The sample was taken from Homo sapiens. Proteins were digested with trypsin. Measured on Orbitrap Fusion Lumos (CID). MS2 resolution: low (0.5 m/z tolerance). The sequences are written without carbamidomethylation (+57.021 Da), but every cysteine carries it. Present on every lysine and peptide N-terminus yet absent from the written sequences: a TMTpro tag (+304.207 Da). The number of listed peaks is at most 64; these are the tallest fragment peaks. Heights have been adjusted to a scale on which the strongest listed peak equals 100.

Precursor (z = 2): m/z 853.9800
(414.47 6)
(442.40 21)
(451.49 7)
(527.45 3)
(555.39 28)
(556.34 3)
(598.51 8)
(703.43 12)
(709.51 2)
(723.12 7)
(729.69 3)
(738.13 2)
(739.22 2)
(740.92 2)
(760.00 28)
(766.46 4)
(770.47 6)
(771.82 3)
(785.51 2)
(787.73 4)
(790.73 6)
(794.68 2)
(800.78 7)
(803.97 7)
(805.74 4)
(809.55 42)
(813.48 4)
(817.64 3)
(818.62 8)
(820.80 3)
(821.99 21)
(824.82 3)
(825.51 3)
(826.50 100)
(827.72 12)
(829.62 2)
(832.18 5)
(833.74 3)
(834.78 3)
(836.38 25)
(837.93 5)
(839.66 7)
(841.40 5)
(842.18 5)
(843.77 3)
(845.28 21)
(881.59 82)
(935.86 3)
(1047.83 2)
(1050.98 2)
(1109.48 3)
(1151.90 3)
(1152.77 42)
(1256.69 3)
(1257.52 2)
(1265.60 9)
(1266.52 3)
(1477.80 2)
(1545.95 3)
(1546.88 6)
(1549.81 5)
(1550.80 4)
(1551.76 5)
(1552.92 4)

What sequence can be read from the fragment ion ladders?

The neutral mass of the precursor (m/z 853.9800, 2+) is 1705.945 Da.

Beginning at water plus a proton (19.018), read the y ions from the C-terminus:
y1 451.49: +432.47 = K(+304.21)
y2 598.51: +147.02 = F
y3 729.69: +131.18 = M
y4 826.50: +96.81 = P
y(n) 1152.77: +326.27 = tentatively Y + Y
y(n) 1265.60: +112.83 = L/I
What remains between the final y ion and the whole peptide (MH+)? 441.35 = H with the terminal +304.21

For the b series, read from the N-terminus and start from a proton (1.007):
b1 442.40: +441.39 = H with the terminal +304.21
b2 555.39: +112.99 = L/I
b4 766.46: +211.07 = possibly N + P (order not shown)
b5 881.59: +115.13 = D
b(n) 1256.69: +375.10 = a stretch that the mass alone does not identify
Delta (MH+ - H2O - last b): 432.25 = K(+304.21)

The steps fix HL<gap 211.07>DPMFK, where a mass stands for residues that they leave open. Read L as L or I.

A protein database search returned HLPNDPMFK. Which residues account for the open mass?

211.07 = PN (calculated 211.096)
Calculated mass 1705.947 Da; observed 1705.945 Da.

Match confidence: 99%
Peak assignments: [(414.47, "a(1)"), (442.40, "b(1)"), (451.49, "y(1)"), (527.45, "a(2)"), (555.39, "b(2)"), (556.34, "b(2)+i"), (598.51, "y(2)"), (729.69, "y(3)"), (766.46, "b(4)"), (809.55, "y(4)-NH3"), (826.50, "y(4)"), (845.28, "parent-H2O²⁺"), (881.59, "b(5)"), (1152.77, "y(7)"), (1256.69, "b(8)"), (1257.52, "b(8)+i"), (1265.60, "y(8)"), (1266.52, "y(8)+i")]